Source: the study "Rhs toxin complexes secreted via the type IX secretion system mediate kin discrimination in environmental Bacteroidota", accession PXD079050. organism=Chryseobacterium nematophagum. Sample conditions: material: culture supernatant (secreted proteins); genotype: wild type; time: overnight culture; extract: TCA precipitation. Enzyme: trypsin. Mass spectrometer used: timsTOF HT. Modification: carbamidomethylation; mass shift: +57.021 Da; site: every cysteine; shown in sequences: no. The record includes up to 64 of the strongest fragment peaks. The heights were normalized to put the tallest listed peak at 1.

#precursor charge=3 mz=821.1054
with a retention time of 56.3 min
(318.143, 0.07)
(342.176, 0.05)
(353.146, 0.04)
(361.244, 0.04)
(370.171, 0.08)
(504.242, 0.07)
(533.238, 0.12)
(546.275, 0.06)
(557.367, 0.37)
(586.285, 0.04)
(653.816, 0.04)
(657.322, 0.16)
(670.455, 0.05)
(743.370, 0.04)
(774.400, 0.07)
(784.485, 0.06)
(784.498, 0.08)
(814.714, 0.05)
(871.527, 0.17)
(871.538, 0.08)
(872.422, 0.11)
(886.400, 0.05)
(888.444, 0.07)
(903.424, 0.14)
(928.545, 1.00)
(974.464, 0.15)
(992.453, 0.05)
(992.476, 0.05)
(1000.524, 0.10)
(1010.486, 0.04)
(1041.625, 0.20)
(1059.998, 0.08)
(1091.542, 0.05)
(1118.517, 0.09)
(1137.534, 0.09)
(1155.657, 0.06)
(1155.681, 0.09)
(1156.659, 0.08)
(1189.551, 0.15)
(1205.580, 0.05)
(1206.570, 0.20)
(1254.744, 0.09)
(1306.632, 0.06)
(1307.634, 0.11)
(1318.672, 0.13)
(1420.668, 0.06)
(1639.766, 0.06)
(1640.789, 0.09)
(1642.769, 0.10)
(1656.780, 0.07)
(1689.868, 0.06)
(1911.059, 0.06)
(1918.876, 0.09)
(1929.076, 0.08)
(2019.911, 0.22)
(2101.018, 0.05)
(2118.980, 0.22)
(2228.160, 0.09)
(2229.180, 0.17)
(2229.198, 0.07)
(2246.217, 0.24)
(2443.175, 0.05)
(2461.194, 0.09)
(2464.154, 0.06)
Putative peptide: TNPGYPIEYTAVNIGSNLPVTIK
Confidence: 99%
Competing matches: none
Calculated monoisotopic mass: 2460.2900 Da | Intensity explained: 54% | Cleavages seen: 14 of 22 | Precursor neutral mass: 2460.294 Da
Peaks accounted for: {"y3": 361.244, "y5": 557.367, "y6": 670.455, "y7": 784.498, "y8": 871.527, "y9": 928.545, "y10": 1041.625, "y11": 1155.681, "y12": 1254.744, "y18": 1929.076, "y21": 2246.217, "b4": 370.171, "b5": 533.238, "b7": 743.370, "b8": 872.422, "b12": 1306.632, "b13": 1420.668, "y18-H2O": 1911.059, "y21-H2O": 2228.160, "y21-NH3": 2229.180, "b4-NH3": 353.146, "b10-H2O": 1118.517, "b11-H2O": 1189.551, "a4": 342.176, "int(PGY)": 318.143, "int(PGYPIE)": 657.322}